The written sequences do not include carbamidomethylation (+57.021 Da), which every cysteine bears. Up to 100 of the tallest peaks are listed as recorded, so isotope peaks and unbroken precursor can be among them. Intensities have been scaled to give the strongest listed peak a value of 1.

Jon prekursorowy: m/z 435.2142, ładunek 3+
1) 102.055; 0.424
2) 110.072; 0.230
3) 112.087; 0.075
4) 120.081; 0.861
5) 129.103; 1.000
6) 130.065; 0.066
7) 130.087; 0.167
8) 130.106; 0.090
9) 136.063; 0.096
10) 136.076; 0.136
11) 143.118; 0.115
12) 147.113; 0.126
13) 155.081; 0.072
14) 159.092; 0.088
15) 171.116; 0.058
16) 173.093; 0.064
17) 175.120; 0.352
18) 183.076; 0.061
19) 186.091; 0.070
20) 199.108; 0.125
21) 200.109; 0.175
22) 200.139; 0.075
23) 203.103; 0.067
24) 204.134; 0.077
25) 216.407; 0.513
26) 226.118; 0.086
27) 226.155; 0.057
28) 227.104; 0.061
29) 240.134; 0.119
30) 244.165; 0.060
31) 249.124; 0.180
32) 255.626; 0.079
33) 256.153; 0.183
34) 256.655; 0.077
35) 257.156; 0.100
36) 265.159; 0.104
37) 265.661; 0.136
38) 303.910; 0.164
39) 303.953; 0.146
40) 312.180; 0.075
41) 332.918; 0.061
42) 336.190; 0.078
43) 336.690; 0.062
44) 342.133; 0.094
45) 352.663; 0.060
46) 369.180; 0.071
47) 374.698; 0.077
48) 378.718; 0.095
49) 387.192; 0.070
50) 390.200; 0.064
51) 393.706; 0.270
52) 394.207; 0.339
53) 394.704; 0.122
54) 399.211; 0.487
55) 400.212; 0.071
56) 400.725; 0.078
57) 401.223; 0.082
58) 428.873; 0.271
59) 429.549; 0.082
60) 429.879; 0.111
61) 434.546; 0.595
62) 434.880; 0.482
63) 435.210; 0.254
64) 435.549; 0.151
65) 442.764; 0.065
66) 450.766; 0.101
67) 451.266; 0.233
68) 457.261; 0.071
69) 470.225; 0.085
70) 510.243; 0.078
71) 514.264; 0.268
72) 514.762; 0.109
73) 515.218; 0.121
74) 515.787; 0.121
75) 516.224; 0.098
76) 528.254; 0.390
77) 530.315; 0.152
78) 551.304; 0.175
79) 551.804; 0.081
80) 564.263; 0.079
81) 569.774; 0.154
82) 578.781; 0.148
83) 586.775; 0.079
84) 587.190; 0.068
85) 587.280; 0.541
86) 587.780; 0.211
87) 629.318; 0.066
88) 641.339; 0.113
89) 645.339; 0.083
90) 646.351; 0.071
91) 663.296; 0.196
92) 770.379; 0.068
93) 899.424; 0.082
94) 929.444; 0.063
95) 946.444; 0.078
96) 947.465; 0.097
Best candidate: FEKEELESHR [0.99]
Molecular formula: C56H86N16O20 | Theoretical neutral mass: 1302.6204 Da | Share of listed intensity explained: 30% | Backbone bonds with an ion: 9 of 9 | Protein's organism: Mus musculus | Order taken from the database: none
Interpreted peaks: immonium F (120.08), y3 (399.21), immonium E (102.06), y4 (528.25), y1 (175.12), y8^2+ (514.26), immonium H (110.07), b5 (663.30), a2 (249.12), y3^2+ (200.11), y9-H2O^2+ (569.77), y9^2+ (578.78), y5 (641.34), y8^2+ M+1 (514.76), y7 (899.42), y4-H2O^2+ (255.63), y4-H2O (510.24), y2 (312.18), immonium R-NH3 (112.09), y3 M+1 (400.21), y6 (770.38)

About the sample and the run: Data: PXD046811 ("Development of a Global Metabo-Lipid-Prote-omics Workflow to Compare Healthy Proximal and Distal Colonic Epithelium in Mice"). The sample was obtained from Mus musculus. Recorded for this sample: genotype: wild type; health: healthy. Enzyme used for proteolysis: trypsin. These are HCD spectra acquired on Q Exactive HF-X.